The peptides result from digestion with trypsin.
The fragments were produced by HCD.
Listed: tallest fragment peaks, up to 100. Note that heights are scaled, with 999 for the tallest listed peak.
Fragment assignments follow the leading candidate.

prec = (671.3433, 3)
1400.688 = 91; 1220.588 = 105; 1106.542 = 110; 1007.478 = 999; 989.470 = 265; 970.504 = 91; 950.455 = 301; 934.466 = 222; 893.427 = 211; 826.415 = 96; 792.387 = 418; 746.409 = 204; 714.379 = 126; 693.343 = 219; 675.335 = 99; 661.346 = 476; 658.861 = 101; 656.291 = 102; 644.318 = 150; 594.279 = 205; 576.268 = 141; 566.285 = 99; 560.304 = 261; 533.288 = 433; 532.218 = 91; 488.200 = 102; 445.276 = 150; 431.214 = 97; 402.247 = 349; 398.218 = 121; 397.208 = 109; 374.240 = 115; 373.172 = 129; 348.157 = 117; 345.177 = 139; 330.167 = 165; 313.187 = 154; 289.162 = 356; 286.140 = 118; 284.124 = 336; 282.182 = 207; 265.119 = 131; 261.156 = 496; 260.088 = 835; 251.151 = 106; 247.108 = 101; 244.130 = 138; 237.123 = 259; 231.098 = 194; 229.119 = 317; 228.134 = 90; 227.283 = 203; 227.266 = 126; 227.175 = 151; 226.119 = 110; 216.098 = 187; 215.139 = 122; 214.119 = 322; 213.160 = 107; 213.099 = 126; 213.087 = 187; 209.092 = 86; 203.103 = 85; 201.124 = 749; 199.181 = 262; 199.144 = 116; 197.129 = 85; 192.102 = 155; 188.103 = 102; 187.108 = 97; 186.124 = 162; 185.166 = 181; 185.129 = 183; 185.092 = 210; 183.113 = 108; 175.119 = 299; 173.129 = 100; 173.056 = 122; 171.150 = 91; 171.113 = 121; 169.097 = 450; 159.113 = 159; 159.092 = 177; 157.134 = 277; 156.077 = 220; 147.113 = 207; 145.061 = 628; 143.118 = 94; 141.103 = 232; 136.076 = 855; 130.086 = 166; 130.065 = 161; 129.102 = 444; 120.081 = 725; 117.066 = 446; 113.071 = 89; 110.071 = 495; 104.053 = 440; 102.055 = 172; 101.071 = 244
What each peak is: immonium Q = 101.071; immonium E = 102.055; immonium M = 104.053; immonium Y = 136.076; y(1) = 175.119; VGG internal = 214.119; GGT internal = 216.098; LGG internal = 228.134; a(2) = 237.123; b(2)-H2O = 247.108; b(2) = 265.119; y(3) = 289.162; VVN internal = 313.187; TEV internal = 330.167; b(3)-H2O = 348.157; y(4) = 402.247; TTEV internal = 431.214; y(5) = 533.288; a(5) = 566.285; b(5)-H2O = 576.268; b(5) = 594.279; y(6)-NH3 = 644.318; y(6) = 661.346; b(6)-H2O = 675.335; b(6) = 693.343; y(7) = 792.387; y(8) = 893.427; y(9) = 950.455; y(10)-H2O = 989.470; y(10) = 1007.478; y(11) = 1106.542; y(12) = 1220.588
Match: YTTEVVVNVGGTMQMLGGR
Estimated confidence: 90%
Modified residues: none; Monoisotopic mass: 2010.9867 Da; Precursor error: +10.6 ppm; Matched intensity: 38%; Bond coverage: 14 of 18; Observed mass: 2011.008 Da; Order taken from the database: Y1-T2, T3-V5